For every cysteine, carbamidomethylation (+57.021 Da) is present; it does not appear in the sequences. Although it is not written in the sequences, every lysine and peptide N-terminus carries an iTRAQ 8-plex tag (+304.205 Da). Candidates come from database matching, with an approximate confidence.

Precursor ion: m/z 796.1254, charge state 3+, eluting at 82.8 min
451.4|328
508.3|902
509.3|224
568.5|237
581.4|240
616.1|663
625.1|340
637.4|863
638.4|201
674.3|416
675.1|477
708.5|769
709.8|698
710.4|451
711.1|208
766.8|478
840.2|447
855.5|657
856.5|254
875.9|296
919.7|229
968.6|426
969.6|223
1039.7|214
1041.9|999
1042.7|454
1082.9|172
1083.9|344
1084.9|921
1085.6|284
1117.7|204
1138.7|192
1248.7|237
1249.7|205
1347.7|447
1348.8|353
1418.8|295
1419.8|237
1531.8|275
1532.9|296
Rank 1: LYPAAVDTIVAIM(ox)AEGK
Estimated probability: 0.90
Lower-ranked matches: none
Modified residues: oxidation on M13; Elemental formula: C94[13C]14H180N24[15N]2O31S; Error: +4.4 ppm; Share of listed intensity explained: 72%; Backbone bonds with an ion: 11 of 16; Order not shown by the fragments: L1-Y2, P3-V6, D7-T8
Fragment assignments:
mz,ion
508.3,y2
637.4,y3
708.5,y4
709.8,b11^2+
616.1,b9-18^2+
855.5,y5
766.8,b12^2+
840.2,b13^2+
1347.7,b10
968.6,y6 or b16^2+
674.3,b10^2+
1348.8,b10 iso1
625.1,b9^2+
451.4,y1
875.9,b14^2+
1532.9,b12 iso1
1418.8,b11
1531.8,b12
856.5,y5 iso1
581.4,b2
568.5,b8^2+
1248.7,b9
1419.8,b11 iso1
919.7,b6
509.3,y2 iso1
1039.7,y7
1249.7,b9 iso1
1117.7,b8-18
638.4,y3 iso1
1138.7,y8

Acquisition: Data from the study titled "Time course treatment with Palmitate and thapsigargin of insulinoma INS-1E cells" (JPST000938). Species of origin: Rattus rattus. Protein digestion was performed with trypsin. The measurements used LTQ Orbitrap Velos as the mass spectrometer and CID for fragmentation. MS2 resolution: low (0.5 m/z tolerance).